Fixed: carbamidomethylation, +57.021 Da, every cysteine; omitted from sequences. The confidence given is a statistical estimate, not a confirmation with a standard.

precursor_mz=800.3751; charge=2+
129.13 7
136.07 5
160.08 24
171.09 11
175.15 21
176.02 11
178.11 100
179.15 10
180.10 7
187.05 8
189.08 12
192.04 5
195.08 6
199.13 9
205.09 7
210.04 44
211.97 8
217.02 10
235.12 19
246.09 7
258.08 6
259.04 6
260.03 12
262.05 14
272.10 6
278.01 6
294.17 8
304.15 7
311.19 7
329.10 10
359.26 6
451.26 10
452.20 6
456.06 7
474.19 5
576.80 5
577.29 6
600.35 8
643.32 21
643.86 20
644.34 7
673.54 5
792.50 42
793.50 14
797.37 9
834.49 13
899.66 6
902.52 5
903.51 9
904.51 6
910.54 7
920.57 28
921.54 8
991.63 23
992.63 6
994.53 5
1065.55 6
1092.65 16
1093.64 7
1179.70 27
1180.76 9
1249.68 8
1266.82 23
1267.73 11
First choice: VSM(+15.99)SSTAQGGNIFER (confident)
Mods: oxidation on M3; Formula: C65H106N20O25S; Monoisotopic mass: 1598.7359 Da
Peak labels:
129.13 7 n/a
136.07 5 n/a
160.08 24 n/a
171.09 11 n/a
175.15 21 y(1)
176.02 11 n/a
178.11 100 n/a
179.15 10 n/a
180.10 7 n/a
187.05 8 n/a
189.08 12 n/a
192.04 5 n/a
195.08 6 n/a
199.13 9 n/a
205.09 7 n/a
210.04 44 n/a
211.97 8 n/a
217.02 10 n/a
235.12 19 n/a
246.09 7 n/a
258.08 6 n/a
259.04 6 n/a
260.03 12 n/a
262.05 14 n/a
272.10 6 n/a
278.01 6 n/a
294.17 8 n/a
304.15 7 y(2)
311.19 7 n/a
329.10 10 n/a
359.26 6 n/a
451.26 10 y(3)
452.20 6 n/a
456.06 7 n/a
474.19 5 n/a
576.80 5 n/a
577.29 6 n/a
600.35 8 n/a
643.32 21 n/a
643.86 20 n/a
644.34 7 n/a
673.54 5 n/a
792.50 42 y(7)
793.50 14 y(7) M+1
797.37 9 n/a
834.49 13 n/a
899.66 6 n/a
902.52 5 y(8)-H2O
903.51 9 y(8)-NH3
904.51 6 n/a
910.54 7 n/a
920.57 28 y(8)
921.54 8 y(8) M+1
991.63 23 y(9)
992.63 6 y(9) M+1
994.53 5 n/a
1065.55 6 n/a
1092.65 16 y(10)
1093.64 7 y(10) M+1
1179.70 27 y(11)
1180.76 9 y(11) M+1
1249.68 8 y(12)-NH3
1266.82 23 y(12)
1267.73 11 y(12) M+1

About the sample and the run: Digested with trypsin. Which fragmentation method? HCD. Fragment tolerance: 0.5 m/z.